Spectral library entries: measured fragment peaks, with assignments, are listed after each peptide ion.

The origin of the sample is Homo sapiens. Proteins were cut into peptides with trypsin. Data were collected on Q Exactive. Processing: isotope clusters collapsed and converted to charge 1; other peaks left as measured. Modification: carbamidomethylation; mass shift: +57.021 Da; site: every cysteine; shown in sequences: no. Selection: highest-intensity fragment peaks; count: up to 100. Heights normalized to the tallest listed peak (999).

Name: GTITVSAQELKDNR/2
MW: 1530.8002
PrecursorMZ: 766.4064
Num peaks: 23
272.159 11 b(3)
289.160 39 y(2)
355.198 68 b(4)-H2O
373.208 53 b(4)
404.186 35 y(3)
436.256 20
444.286 12
454.265 54 b(5)-H2O
532.284 37 y(4)
541.297 16 b(6)-H2O
645.364 26 y(5)
737.893 13 y(13) 2+
768.897 14
774.410 24 y(6)
902.468 41 y(7)
973.505 37 y(8)
1060.536 103 y(9)
1159.607 48 y(10)
1260.652 109 y(11)
1373.735 49 y(12)
1513.790 66
1529.853 14
1531.807 999 p
Est. probability: 99%